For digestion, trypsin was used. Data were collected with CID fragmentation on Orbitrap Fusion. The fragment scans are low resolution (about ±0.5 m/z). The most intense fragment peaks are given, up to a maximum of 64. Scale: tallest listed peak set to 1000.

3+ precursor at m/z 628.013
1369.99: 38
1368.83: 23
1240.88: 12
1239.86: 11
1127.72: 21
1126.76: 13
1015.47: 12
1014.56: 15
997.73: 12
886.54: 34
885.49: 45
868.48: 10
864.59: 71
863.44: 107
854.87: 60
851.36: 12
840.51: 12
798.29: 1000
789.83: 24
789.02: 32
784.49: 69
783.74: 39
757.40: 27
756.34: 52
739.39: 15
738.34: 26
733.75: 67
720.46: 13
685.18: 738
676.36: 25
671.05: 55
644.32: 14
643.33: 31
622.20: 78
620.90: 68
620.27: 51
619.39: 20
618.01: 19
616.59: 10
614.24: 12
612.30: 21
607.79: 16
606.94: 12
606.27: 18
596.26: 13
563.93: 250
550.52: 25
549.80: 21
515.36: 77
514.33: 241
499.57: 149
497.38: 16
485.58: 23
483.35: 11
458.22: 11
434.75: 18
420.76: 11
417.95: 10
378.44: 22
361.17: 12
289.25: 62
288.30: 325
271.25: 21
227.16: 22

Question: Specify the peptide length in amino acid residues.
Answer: Residues: 14.

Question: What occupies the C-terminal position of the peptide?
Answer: R, that is, arginine.

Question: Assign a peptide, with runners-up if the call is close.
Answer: [+229.1629]-NRPASLEEIEPEIR
Reliability: high

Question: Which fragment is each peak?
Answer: y2-NH3 at 271.25, y2 at 288.30, b5²⁺ at 378.44, b7²⁺ at 499.57, y4 at 514.33, y4 M+1 at 515.36, b8²⁺ at 563.93, b9²⁺ at 620.27, parent-H2O³⁺ at 622.20, b10²⁺ at 685.18, y6 at 756.34, y6 M+1 at 757.40, b12-H2O²⁺ at 789.02, b12²⁺ at 798.29, y7 at 885.49, y8 at 1014.56, y8 M+1 at 1015.47, y9 at 1127.72, b10 at 1368.83

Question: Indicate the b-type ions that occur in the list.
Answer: b5, b7, b8, b9, b10 and b12.

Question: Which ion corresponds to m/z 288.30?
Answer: Peak m/z 288.30 -> y2: the last 2 residues (IR), charge 1+.

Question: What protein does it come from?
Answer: Iron-sulfur cluster assembly scaffold protein SufB (PAPYR_903, A0ABQ8UT31), residues 127 to 140 (not unique: other genes encoding it, 1).